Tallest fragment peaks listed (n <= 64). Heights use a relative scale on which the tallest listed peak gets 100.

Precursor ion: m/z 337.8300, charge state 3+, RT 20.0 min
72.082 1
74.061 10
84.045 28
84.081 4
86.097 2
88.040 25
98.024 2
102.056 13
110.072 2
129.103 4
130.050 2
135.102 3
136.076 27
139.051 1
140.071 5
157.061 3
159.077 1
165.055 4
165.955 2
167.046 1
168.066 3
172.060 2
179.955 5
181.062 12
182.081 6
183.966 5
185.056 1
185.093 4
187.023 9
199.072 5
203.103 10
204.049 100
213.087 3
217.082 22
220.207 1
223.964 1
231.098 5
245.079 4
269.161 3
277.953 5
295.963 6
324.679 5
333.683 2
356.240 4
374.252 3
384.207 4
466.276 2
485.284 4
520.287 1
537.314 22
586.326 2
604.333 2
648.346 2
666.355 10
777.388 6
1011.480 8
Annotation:
74.06  imm(T)
84.05  imm(E-H2O)
84.08  imm(K-NH3)
88.04  a1
102.06  imm(E)
136.08  imm(Y)
182.08  y1
217.08  a2
245.08  b2
269.16  y4^2
324.68  y5-H2O^2
333.68  y5^2
356.24  ARK internal
384.21  y6^2
466.28  y3
485.28  EARK internal
520.29  y4-NH3
537.31  y4
648.35  y5-H2O
666.36  y5
1011.48  prec
Ranked matches:
1. DETEARKY	99%
Theoretical neutral mass: 1010.4669 Da | Source protein: 18S rRNA (guanine-N(7))-methyltransferase (BUD23, O43709) | Protein's organism: Homo sapiens | Stretches of unproven order: D1-E2, R6-K7

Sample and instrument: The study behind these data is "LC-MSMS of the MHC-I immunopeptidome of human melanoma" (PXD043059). Organism: Homo sapiens. Sample conditions: extract: MHC class I immunoprecipitated peptides. Note that the peptides were measured with no protease digestion. Recorded on orbitrap.